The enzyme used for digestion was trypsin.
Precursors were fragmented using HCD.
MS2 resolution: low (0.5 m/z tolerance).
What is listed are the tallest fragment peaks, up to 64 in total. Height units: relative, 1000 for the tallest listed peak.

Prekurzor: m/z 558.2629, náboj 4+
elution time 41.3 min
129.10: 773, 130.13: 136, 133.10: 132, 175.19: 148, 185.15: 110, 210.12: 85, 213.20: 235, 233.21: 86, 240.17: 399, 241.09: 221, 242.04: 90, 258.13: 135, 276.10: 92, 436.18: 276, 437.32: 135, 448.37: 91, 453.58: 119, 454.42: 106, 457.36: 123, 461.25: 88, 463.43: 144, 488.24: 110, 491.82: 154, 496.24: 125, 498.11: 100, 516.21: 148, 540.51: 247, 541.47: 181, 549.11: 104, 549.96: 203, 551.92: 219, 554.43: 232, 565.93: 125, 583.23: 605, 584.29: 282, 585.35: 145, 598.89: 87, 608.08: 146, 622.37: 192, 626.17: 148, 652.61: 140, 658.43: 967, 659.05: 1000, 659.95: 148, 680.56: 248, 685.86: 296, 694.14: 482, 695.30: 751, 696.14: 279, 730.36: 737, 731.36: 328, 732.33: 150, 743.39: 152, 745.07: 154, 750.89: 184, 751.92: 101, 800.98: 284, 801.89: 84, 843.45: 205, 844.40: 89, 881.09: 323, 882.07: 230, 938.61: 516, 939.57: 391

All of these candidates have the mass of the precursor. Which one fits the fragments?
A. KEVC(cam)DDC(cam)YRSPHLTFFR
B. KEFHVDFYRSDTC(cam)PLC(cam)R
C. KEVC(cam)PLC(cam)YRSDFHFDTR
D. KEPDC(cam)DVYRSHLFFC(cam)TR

Selected: D, KEPDC(cam)DVYRSHLFFC(cam)TR. The b and y ions that match come to 9 for A, 12 for B, 9 for C and 23 for D.

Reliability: 99%
Ions assigned: y(1) 175.19; b(2)-H2O 240.17; b(2) 258.13; y(2) 276.10; y(3) 436.18; y(4) 583.23; y(4) iso1 584.29; b(10)++ or y(14)+++ 626.17; y(15)+++ 658.43; y(10)++ or b(11)++ 694.14; y(5) 730.36; y(5) iso1 731.36; y(11)++ 743.39; b(12)++ 750.89; y(12)++ 800.98; y(6) 843.45; y(13)++ 881.09; y(14)++ 938.61